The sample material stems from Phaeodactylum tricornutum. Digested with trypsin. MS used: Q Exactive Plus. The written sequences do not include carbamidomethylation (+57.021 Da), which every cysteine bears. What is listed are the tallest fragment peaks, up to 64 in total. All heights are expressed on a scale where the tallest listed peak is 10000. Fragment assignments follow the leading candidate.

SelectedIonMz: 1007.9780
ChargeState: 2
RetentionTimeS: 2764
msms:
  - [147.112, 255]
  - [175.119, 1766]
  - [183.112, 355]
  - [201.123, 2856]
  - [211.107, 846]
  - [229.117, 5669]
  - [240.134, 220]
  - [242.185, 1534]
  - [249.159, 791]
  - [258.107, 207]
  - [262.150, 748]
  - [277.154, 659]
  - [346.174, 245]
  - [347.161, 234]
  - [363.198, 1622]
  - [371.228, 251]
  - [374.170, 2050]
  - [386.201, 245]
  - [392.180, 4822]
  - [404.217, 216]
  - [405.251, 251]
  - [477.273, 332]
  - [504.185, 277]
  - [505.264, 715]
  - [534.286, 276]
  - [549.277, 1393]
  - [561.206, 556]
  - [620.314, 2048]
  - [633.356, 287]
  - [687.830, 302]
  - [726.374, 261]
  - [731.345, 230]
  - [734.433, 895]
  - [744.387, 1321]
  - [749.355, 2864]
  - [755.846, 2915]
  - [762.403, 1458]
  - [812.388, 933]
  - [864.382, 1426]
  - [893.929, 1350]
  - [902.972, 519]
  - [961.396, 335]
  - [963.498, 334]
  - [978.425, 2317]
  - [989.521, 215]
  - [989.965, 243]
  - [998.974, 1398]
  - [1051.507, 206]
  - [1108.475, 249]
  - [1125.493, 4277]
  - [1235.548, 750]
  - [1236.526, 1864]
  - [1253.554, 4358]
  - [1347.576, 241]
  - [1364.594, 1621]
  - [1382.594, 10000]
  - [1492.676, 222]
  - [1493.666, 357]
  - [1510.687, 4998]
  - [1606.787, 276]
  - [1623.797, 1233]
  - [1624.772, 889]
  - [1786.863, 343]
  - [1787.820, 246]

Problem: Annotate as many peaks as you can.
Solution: 175.12: y1 +R | 262.15: y2 +S | 363.20: y3 +T | 549.28: y4 +W | 620.31: y5 +A | 749.36: y6 +E | 864.38: y7 +D | 978.43: y8 +N | 1125.49: y9 +F | 1253.55: y10 +Q | 1382.59: y11 +E | 1510.69: y12 +K | 755.85: y12^2+ | 812.39: y13^2+ +L | 893.93: y14^2+ +Y | 229.12: b2 +EV | 392.18: b3 +Y | 505.26: b4 +L | 633.36: b5 +K | 762.40: b6 +E | 346.17: y3-17 | 731.35: y6-18 | 961.40: y8-17 | 1108.48: y9-17 | 1235.55: y10-18 | 1236.53: y10-17 | 1364.59: y11-18 | 1492.68: y12-18 | 1493.67: y12-17 | 211.11: b2-18 | 374.17: b3-18 | 744.39: b6-18 | 201.12: a2 | 477.27: a4 | 998.97: precursor-18^2+ | 242.19: internal LK | 249.16: internal YL-28 | 258.11: internal EQ | 277.15: internal YL | 371.23: internal LKE | 386.20: internal KEQ | 405.25: internal YLK

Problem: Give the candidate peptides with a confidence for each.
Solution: EVYLKEQFNDEAWTSR
Posterior probability: 0.99

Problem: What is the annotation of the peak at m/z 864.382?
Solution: m/z 864.382 is assigned as y7, that is, the last 7 residues (DEAWTSR), charge 1+.

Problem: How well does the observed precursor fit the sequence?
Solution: Using the theoretical m/z of 1007.9789, one obtains an error of -0.9 ppm.

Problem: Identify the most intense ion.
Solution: The peak at m/z 1382.594 comes from y11, that is, the last 11 residues (EQFNDEAWTSR), charge 1+.